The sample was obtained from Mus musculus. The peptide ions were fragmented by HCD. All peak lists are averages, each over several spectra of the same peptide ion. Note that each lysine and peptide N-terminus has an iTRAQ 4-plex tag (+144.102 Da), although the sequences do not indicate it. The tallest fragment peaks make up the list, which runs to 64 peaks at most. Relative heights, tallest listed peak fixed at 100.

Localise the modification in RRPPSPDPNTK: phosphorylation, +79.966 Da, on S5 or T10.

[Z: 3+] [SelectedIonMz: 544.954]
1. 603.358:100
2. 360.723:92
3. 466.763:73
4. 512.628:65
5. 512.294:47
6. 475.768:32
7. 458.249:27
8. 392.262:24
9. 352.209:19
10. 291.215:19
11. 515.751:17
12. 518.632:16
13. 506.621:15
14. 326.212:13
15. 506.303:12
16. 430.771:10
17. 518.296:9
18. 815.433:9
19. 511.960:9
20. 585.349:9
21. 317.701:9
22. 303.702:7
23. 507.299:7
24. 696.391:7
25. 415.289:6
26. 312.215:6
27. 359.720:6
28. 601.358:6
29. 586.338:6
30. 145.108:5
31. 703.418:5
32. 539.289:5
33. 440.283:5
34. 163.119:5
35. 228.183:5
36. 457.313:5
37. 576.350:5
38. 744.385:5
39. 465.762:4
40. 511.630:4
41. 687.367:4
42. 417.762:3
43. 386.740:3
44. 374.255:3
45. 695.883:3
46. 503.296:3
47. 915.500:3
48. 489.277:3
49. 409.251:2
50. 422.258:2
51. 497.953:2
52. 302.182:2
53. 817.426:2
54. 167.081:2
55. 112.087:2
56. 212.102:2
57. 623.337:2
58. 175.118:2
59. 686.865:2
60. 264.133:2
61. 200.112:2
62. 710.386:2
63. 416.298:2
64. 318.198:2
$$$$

Assigned site S5: RRPPS[Phospho]PDPNTK. Evidence: y2 at 392.262, b7^2 at 515.751 and y4 at 603.358. Fits S5. Does not fit T10.

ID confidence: 99%
Ion assignments:
ion	m/z
Imm-R-NH3	112.09
tag ion	145.11
int. PN	212.10
y1	291.22
y4^2	302.18
b4-NH3^2	317.70
b4-NH3^2 iso1	318.20
b4^2	326.21
b5-H3PO4^2	360.72
y2-H2O	374.26
y2	392.26
b6-H3PO4^2	409.25
b2-NH3	440.28
b2	457.31
b7-H3PO4^2	466.76
y3-NH3	489.28
y3	506.30
y3 iso1	507.30
precursor-H3PO4^3	512.29
precursor-H3PO4^3 iso1	512.63
b7^2	515.75
y4-H2O	585.35
y4-NH3	586.34
y4	603.36
y6	815.43